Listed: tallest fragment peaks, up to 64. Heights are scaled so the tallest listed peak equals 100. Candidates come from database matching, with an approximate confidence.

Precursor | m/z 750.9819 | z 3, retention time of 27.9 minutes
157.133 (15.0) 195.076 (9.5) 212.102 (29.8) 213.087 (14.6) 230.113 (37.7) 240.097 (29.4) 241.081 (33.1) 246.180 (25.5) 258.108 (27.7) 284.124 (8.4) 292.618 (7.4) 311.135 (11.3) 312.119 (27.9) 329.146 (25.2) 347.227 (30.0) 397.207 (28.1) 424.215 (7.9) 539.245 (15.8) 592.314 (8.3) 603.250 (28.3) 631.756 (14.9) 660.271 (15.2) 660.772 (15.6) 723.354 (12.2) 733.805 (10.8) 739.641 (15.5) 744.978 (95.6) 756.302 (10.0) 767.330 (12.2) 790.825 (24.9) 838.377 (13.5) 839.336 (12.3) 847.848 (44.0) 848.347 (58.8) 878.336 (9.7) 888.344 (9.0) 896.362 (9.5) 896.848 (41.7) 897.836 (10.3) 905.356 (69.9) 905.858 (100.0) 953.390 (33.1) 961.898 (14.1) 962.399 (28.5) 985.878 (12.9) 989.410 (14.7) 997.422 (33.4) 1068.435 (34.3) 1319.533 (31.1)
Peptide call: QEAIDNNFGGHDDDMNMTVK, probability 99%
Modified residues: none | Molecular formula: C91H139N27O36S2 | Error: -3.5 ppm | Share of listed intensity explained: 85% | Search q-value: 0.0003 | Observed mass: 2249.924 Da
Labelled peaks: y2 +VK 246.180 | y3 +T 347.227 | y5 +NM 592.314 | y6 +M 723.354 | y7 +D 838.377 | y8 +D 953.390 | y9 +D 1068.435 | y10 2+ +H 603.250 | y11 2+ +G 631.756 | y12 +G 1319.533 | y12 2+ 660.271 | y13 2+ +F 733.805 | y14 2+ +N 790.825 | y15 2+ +N 847.848 | y16 2+ +D 905.356 | y17 2+ +I 961.898 | y18 2+ +A 997.422 | b2 +QE 258.108 | b3 +A 329.146 | y15-NH3 2+ 839.336 | y16-H2O 2+ 896.362 | y16-NH3 2+ 896.848 | b2-H2O 240.097 | b2-NH3 241.081 | b3-H2O 311.135 | b3-NH3 312.119 | b4-H2O 424.215 | b5-H2O 539.245 | b7-H2O 767.330 | b16-H2O 2+ 878.336 | a2 230.113 | parent-H2O 3+ 744.978 | y12 2+ isotope 660.772 | y15 2+ isotope 848.347 | y16 2+ isotope 905.858 | y17 2+ isotope 962.399

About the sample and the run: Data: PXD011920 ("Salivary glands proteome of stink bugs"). Comparative proteomics of salivary glands from two phytophagous stink bugs, the invasive brown marmorated stink bug and the native southern green stink bug, to characterise salivary proteins potentially involved in plant-insect interactions. Salivary glands were dissected from mature females of each species and analysed by LC-MS/MS. Sample conditions: material: salivary glands (mature females); extract: soluble protein, trypsin digest. The protease here was trypsin. The data come from Q Exactive Plus.